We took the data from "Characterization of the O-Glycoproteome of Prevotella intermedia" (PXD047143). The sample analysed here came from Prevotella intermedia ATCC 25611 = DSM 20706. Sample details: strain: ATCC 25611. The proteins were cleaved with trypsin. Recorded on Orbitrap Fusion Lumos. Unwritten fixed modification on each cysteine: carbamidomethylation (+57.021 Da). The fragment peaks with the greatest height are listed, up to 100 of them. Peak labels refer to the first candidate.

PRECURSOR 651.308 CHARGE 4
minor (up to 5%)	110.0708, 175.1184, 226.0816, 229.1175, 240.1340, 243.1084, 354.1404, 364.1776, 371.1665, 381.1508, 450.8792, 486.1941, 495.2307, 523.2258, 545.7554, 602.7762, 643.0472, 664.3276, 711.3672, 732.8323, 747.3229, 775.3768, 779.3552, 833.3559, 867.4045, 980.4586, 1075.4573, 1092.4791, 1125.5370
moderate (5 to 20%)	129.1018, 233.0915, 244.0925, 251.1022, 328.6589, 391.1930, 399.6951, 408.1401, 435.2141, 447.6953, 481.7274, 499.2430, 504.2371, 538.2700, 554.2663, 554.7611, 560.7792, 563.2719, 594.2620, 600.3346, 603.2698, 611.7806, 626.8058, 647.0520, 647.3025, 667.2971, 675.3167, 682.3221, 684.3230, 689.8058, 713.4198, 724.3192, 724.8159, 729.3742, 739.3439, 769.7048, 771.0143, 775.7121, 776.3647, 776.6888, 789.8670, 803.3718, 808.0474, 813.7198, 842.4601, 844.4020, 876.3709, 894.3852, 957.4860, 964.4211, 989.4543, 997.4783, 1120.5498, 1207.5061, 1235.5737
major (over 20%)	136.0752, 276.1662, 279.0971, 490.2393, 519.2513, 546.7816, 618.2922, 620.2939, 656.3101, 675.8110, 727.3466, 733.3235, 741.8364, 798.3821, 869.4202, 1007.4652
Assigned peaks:
* 175.1184 = y1 +R
* 276.1662 = y2 +T
* 391.1930 = y3 +D
* 519.2513 = y4 +Q
* 656.3101 = y5 +H
* 328.6589 = y5++
* 727.3466 = y6 +A
* 364.1776 = y6++
* 798.3821 = y7 +A
* 399.6951 = y7++
* 869.4202 = y8 +A
* 435.2141 = y8++
* 997.4783 = y9 +Q
* 499.2430 = y9++
* 1125.5370 = y10 +Q
* 563.2719 = y10++
* 620.2939 = y11++ +N
* 684.3230 = y12++ +Q
* 741.8364 = y13++ +D
* 775.3768 = y20+++
* 813.7198 = y21+++ +D
* 279.0971 = b2 +YD
* 408.1401 = b3 +E
* 664.3276 = b5 +KK
* 779.3552 = b6 +D
* 894.3852 = b7 +D
* 447.6953 = b7++
* 1007.4652 = b8 +L
* 504.2371 = b8++
* 1120.5498 = b9 +I
* 560.7792 = b9++
* 1235.5737 = b10 +D
* 618.2922 = b10++
* 682.3221 = b11++ +Q
* 739.3439 = b12++ +N
* 803.3718 = b13++ +Q
* 867.4045 = b14++ +Q
* 980.4586 = y9-NH3
* 490.2393 = y9-H2O++
* 554.2663 = y10-H2O++
* 554.7611 = y10-NH3++
* 611.7806 = y11-NH3++
* 675.3167 = y12-H2O++
* 675.8110 = y12-NH3++
* 732.8323 = y13-H2O++
* 733.3235 = y13-NH3++
* 789.8670 = y14-NH3++
* 647.3025 = b5-NH3
* 876.3709 = b7-H2O
* 989.4543 = b8-H2O
* 495.2307 = b8-H2O++
* 251.1022 = a2
* 647.0520 = p-NH3++++
* 229.1175 = internal DL
* 243.1084 = internal QN
* 244.0925 = internal DQ
* 371.1665 = internal QNQ
* 381.1508 = internal HQD
* 486.1941 = internal DQNQ
* 110.0708 = immonium H
* 136.0752 = immonium Y
* 775.7121 = y20+++ M+1
Ranking:
1) YDEKKDDLIDQNQQAAAHQDTR (0.99)
Formula: C107H168N34O42
Calculated monoisotopic mass: 2601.2055 Da
Explained intensity: 79%
Backbone bonds with an ion: 20 of 21
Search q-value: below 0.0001
Protein match: Protein translocase subunit SecA (secA, A0A0T7APW0)
Position in protein: 1057-1078
Protein's organism: Prevotella intermedia
Residues the ladder does not order: none